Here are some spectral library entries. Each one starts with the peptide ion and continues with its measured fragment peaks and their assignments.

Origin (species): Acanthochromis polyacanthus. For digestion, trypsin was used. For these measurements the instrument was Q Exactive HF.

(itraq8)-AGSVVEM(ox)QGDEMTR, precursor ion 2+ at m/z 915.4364
m=139.087 i=17; m=141.103 i=14; m=143.100 i=30; m=145.110 i=25; m=147.108 i=23;
m=149.116 i=18; m=160.088 i=24; m=161.110 i=16; m=162.095 i=13; m=163.098 i=28;
m=165.117 i=10; m=166.101 i=18; m=175.119 i=39 <y1>; m=201.183 i=60; m=203.183 i=13;
m=205.190 i=26; m=219.193 i=42; m=223.201 i=15; m=259.140 i=11 <y2-NH3>; m=304.275 i=10;
m=305.209 i=22 <intact tag>; m=376.247 i=100 <b1>; m=407.205 i=11 <y3>; m=433.268 i=20 <b2>; m=502.290 i=10 <b3-H2O>;
m=520.301 i=32 <b3>; m=536.249 i=51 <y4>; m=591.370 i=10; m=601.355 i=12 <b4-H2O>; m=619.370 i=29 <b4>;
m=718.438 i=26 <b5>; m=847.489 i=17 <b6>; m=883.437 i=31 <p-CH4SO++>; m=919.391 i=21 <y8-CH4SO>; m=1048.437 i=21 <y9-CH4SO>;
m=1147.500 i=15 <y10-CH4SO>; m=1390.625 i=41 <y13-CH4SO>; m=1461.665 i=62; m=1525.655 i=18; m=1547.686 i=11
Est. probability: 0.99